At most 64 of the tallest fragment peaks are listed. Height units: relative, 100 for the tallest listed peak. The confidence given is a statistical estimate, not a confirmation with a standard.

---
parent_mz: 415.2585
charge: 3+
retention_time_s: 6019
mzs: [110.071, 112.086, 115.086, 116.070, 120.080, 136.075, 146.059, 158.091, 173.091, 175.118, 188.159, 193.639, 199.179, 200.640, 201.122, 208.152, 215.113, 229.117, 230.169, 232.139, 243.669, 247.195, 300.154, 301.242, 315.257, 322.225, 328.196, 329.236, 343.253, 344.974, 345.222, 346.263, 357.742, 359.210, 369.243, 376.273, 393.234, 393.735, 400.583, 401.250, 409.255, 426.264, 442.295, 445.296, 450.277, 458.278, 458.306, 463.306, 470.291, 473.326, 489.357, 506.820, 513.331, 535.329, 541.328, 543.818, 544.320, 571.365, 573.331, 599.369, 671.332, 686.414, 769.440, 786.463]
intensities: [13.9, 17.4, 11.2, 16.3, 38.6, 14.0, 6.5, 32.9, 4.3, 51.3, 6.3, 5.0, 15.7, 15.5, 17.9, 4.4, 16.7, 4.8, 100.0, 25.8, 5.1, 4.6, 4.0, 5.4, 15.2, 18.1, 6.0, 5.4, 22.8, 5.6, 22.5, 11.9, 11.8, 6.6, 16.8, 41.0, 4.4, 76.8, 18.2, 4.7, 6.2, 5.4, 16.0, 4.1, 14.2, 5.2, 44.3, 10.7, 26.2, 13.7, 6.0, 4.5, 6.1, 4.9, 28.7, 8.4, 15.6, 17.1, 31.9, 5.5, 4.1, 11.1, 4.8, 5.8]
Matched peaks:
175.12  y1
232.14  y2
345.22  y3
458.31  y4
573.33  y5
686.41  y6
193.64  b1^2+
786.46  b5
393.74  b5^2+
450.28  b6^2+
506.82  b7^2+
535.33  b8^2+
158.09  y1-NH3
215.11  y2-NH3
328.20  y3-NH3
470.29  b2-NH3
541.33  b3-NH3
769.44  b5-NH3
409.26  precursor-H2O^3+
173.09  int TA
201.12  int ID-CO
229.12  int ID
300.15  int AID
112.09  Imm-R-NH3
230.17  intact tag
Candidate sequences:
#1 [TMT6plex]-RTAIDLIGR: 0.99
Modifications: a TMT 6/10/11-plex tag on the N-terminus; Elemental formula: C51[13C]4H99N16[15N]O15; Theoretical neutral mass: 1242.7611 Da; Cleavages seen: 7 of 8; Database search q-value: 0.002; Source protein: WD repeat-containing protein 7 (Wdr7, Q9ERH3); Organism: Rattus norvegicus; Residues the ladder does not order: T2-A3

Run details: The study covers Mus musculus and Rattus norvegicus. Proteolytic enzyme: trypsin. Run on Q Exactive HF.